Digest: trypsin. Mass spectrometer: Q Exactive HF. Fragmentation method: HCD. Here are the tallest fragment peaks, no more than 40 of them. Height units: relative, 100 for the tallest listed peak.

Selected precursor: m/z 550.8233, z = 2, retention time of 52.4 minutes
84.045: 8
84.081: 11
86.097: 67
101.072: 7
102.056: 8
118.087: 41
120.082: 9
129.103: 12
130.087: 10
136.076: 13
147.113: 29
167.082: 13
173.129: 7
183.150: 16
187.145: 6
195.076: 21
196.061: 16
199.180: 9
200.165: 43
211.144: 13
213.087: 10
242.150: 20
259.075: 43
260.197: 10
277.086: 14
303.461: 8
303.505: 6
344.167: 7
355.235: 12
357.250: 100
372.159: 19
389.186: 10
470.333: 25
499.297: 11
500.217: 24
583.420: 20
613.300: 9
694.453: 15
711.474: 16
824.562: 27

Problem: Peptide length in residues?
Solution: 9 amino acid residues.

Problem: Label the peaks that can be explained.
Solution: imm E-H2O at 84.045, imm K-NH3 at 84.081, imm L/I at 86.097, imm Q at 101.072, a1 at 102.056, y1-H2O at 129.103, y1-NH3 at 130.087, y1 at 147.113, int LP-CO at 183.150, int LP at 211.144, b2-CH4SO at 213.087, int LQ at 242.150, b2-H2O at 259.075, y2 at 260.197, b2 at 277.086, int LQL at 355.235, y3 at 357.250, b3-H2O at 372.159, int M(+15.99)LQ at 389.186, y4 at 470.333, b4-H2O at 500.217, y5 at 583.420, b5-H2O at 613.300, y6-NH3 at 694.453, y6 at 711.474, y7 at 824.562

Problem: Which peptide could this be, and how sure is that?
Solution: EM(+15.99)LQLLPLK
Assignment confidence: 99%

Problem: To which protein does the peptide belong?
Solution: KIF-binding protein (CG14043, Q9VMX1), residues 577 to 585.

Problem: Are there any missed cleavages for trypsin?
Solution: None were missed.

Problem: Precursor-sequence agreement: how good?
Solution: The mass error is +0.8 ppm, as the calculated m/z is 550.8228.